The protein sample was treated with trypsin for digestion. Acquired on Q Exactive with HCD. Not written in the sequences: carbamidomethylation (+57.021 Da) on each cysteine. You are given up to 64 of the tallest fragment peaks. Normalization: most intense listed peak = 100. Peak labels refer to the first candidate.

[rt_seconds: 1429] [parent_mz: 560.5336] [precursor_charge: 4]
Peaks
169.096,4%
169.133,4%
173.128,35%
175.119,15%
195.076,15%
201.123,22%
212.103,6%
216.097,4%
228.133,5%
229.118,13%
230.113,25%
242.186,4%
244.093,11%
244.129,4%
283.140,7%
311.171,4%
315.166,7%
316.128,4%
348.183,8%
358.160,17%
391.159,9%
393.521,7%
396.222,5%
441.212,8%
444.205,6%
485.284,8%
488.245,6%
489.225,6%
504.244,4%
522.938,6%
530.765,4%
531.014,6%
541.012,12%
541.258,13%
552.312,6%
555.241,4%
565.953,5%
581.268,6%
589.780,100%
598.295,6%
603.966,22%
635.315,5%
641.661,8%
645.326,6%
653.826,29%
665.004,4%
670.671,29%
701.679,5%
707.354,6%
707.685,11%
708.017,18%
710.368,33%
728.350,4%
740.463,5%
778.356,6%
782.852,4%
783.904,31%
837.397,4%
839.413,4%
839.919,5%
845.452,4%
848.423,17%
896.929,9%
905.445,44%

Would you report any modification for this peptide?
None.

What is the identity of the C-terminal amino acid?
Arginine, R.

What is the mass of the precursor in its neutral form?
2238.105 Da, i.e. (m/z − 1.00728) × 4.

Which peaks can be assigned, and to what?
{"175.119": "y1 +R", "348.183": "y5 2+", "441.212": "y7 2+ +GE", "541.258": "y9 2+ +AE", "589.780": "y10 2+ +P", "393.521": "y10 3+", "653.826": "y11 2+ +K", "710.368": "y12 2+ +L", "783.904": "y13 2+ +F", "522.938": "y13 3+", "848.423": "y14 2+ +E", "565.953": "y14 3+", "905.445": "y15 2+ +N", "603.966": "y15 3+", "641.661": "y16 3+ +I", "670.671": "y17 3+ +S", "230.113": "b2 +TQ", "581.268": "y10-NH3 2+", "839.413": "y14-H2O 2+", "896.929": "y15-NH3 2+", "212.103": "b2-H2O", "169.096": "internal PA", "173.128": "internal SI-CO", "201.123": "internal SI", "216.097": "internal QS", "228.133": "internal IN", "242.186": "internal LK", "244.093": "internal NE", "315.166": "internal SIN", "391.159": "internal NEF", "444.205": "internal SINE", "504.244": "internal INEF", "839.919": "y14-H2O 2+ isotope"}

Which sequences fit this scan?
TQSINEFLKPAEGENYSRR (99%)